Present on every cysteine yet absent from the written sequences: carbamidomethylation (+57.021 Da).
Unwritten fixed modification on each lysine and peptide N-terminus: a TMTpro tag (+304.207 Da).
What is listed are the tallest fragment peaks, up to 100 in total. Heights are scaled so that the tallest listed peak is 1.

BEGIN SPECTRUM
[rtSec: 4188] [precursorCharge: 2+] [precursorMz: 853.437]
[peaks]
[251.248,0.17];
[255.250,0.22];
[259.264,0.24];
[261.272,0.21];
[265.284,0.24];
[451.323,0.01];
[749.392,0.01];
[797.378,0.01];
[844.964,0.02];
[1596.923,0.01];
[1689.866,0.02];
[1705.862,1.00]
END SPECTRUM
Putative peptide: NGCLCCSVK, probability 90%
PTMs: only the fixed ones
Calculated monoisotopic mass: 1704.8607 Da
Intensity explained: 47%
Measured neutral mass: 1704.859 Da
Order not fixed by the main ion series: N1-L4, C5-V8
Peak assignments: p (1705.862); b4 (749.392); y1 (451.323)

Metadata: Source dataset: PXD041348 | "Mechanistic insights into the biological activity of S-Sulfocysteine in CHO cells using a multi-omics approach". Origin (species): Cricetulus griseus. Conditions of this sample: run type: fraction series; strain: CHO-K1 GS; material: cells; extract: tryptic peptides, high pH reversed-phase fraction; fraction: fraction 3. Peptides were generated by digestion with trypsin. The mass spectrometer was timsTOF Pro.